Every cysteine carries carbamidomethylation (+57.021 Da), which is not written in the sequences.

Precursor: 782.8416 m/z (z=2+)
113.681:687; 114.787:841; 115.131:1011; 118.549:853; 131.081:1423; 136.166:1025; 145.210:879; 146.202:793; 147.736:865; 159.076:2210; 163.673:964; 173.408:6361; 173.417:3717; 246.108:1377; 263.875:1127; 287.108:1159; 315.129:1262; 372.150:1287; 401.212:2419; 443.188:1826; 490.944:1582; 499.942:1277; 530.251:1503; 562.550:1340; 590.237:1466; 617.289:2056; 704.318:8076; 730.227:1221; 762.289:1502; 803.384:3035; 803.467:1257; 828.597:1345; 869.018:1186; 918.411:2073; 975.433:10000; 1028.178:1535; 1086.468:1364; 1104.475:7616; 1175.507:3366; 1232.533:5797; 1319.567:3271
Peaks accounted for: 975.433: y9; 704.318: y6; 1104.475: y10; 1232.533: y12; 1175.507: y11; 1319.567: y13; 803.384: y7; 401.212: y3; 159.076: b2; 918.411: y8; 617.289: y5; 443.188: b6-H2O; 530.251: y4; 762.289: b9; 590.237: b7; 131.081: a2; 246.108: b3; 1086.468: y10-H2O; 372.150: b5-H2O; 315.129: b4-H2O
Proposed peptide: SASSGAEGDVSSEREP (99%)
Share of listed intensity explained: 67%
Cleavages seen: 12 of 15
Source protein: D-aminoacyl-tRNA deacylase 1 (DTD1, Q8TEA8)
Protein's organism: Homo sapiens
Precursor neutral mass: 1563.669 Da
Stretches of unproven order: S1-A2, R14-P16

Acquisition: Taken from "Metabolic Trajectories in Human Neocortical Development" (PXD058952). Sample: Homo sapiens. Reduction/alkylation, S-trap trypsin digestion; EASY-nanoLC with 50 cm C18 column, 80 min gradient; Orbitrap Fusion; DDA (HCD) for spectral library, DIA with 40 variable windows for samples. Proteolysis was carried out with trypsin. Peptides were fragmented with HCD and the spectra were recorded on Orbitrap Fusion.